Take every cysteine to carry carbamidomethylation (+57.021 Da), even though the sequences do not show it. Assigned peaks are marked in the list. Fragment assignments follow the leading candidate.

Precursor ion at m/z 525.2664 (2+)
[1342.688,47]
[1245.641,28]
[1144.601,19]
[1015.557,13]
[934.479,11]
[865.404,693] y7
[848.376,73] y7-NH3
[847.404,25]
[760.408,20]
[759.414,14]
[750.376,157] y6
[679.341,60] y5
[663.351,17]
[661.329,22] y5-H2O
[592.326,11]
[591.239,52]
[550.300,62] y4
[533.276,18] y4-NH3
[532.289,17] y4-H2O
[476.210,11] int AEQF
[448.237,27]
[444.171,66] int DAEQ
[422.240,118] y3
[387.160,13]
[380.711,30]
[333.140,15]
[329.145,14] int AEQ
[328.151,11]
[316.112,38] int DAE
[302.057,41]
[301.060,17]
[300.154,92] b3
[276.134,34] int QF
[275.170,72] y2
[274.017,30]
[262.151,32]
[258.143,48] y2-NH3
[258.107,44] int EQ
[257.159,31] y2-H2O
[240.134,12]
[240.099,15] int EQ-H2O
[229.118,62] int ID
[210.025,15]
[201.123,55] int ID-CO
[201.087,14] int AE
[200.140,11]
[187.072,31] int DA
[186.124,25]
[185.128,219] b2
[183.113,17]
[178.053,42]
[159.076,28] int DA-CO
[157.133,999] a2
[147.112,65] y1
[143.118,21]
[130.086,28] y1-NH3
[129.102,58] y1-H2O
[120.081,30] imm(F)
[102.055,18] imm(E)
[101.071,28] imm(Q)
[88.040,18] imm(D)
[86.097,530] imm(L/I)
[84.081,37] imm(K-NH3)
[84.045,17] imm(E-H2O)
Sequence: AIDAEQFQK 99%
Modifications: none
Explained intensity: 86%
Residues whose order the peaks leave open: A1-I2

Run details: The sample analysed here came from Flavobacterium johnsoniae. Recorded for this sample: strain: CJ1827 (streptomycin-resistant derivative of ATCC 17061); material: cell lysate; medium: Casitone Yeast Extract (CYE); extract: anti-GFP co-immunoprecipitation after DSSO cross-linking. The enzyme used for digestion was trypsin. Instrument used: Q Exactive Plus. These are deconvoluted peaks, so an ion of higher charge, the precursor included, can appear at its 1+ m/z.